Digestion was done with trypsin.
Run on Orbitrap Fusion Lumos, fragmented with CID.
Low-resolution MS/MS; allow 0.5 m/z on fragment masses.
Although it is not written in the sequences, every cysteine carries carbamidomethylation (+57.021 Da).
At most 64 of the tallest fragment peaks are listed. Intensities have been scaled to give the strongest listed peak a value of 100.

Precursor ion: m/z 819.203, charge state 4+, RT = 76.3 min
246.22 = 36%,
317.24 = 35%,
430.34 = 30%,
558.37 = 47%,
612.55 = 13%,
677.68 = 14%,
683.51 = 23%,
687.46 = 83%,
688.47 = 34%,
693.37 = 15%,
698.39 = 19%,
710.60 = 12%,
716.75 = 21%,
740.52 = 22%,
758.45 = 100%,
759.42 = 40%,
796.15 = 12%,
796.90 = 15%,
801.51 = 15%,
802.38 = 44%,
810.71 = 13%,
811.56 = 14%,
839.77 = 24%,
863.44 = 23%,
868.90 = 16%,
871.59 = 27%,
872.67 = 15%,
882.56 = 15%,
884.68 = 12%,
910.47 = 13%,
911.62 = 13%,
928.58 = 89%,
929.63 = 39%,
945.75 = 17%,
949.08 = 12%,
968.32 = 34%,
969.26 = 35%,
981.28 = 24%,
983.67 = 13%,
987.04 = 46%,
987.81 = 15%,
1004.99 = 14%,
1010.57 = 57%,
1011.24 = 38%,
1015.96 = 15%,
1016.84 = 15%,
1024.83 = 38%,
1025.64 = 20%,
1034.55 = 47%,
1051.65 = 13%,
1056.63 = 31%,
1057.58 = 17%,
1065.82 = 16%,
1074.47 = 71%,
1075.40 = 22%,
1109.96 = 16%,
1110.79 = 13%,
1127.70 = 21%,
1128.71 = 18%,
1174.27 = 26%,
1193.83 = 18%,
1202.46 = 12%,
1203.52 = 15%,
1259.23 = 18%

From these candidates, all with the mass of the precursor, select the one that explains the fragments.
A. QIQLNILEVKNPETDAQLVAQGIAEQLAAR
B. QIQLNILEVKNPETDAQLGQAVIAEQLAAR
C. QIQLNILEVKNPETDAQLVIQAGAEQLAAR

A; QIQLNILEVKNPETDAQLVAQGIAEQLAAR. Matched b and y ions by option: 21 for A, 16 for B and 16 for C.

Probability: 99%
Marked peaks: y2 at 246.22, y3 at 317.24, y4 at 430.34, y5 at 558.37, y6 at 687.46, y6 13C at 688.47, b6 at 710.60, y7 at 758.45, y7 13C at 759.42, y8 at 871.59, y8 13C at 872.67, y9 at 928.58, y9 13C at 929.63, b17++ at 968.32, y27+++ at 969.26, b18++ at 1024.83, b9 at 1051.65, y10 at 1056.63, y10 13C at 1057.58, b19++ at 1074.47, b20++ at 1109.96, y11 at 1127.70, y11 13C at 1128.71, b22++ at 1202.46